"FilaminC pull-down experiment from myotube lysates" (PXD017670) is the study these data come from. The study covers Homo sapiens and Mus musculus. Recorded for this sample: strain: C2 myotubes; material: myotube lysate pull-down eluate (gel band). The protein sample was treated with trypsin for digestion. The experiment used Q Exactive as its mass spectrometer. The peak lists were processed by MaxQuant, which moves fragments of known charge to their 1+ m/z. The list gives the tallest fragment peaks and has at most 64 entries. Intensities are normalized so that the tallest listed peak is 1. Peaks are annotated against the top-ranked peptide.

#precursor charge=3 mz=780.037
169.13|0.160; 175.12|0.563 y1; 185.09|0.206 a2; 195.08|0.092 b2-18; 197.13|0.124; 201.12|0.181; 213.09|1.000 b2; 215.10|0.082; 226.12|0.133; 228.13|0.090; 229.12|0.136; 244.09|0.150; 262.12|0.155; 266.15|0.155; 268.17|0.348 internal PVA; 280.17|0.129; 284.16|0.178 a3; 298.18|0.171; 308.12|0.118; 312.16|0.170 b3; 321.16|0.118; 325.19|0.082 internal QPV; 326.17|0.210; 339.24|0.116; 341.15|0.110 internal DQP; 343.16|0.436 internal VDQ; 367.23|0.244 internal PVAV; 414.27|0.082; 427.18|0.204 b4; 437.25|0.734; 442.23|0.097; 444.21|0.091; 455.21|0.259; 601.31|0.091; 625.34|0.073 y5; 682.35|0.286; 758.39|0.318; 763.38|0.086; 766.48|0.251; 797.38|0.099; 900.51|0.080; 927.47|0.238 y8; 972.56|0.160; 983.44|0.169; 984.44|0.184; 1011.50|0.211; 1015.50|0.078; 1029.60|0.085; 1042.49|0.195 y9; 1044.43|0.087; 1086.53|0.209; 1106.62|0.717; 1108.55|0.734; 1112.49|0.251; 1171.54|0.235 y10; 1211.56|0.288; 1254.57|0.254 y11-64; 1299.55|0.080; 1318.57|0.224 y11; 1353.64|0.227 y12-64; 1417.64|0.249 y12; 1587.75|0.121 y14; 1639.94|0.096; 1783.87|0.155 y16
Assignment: [+26.0157]-EGVDQPVAVVM[+15.9949]EDSSQHEALR (prob. 90%)
Theoretical neutral mass: 2337.0907 Da
Matched intensity: 41%
Bond coverage: 12 of 20
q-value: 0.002
Observed mass: 2337.089 Da
Stretches of unproven order: E1-G2, P6-V7, A8-V9, S14-Q16, H17-L20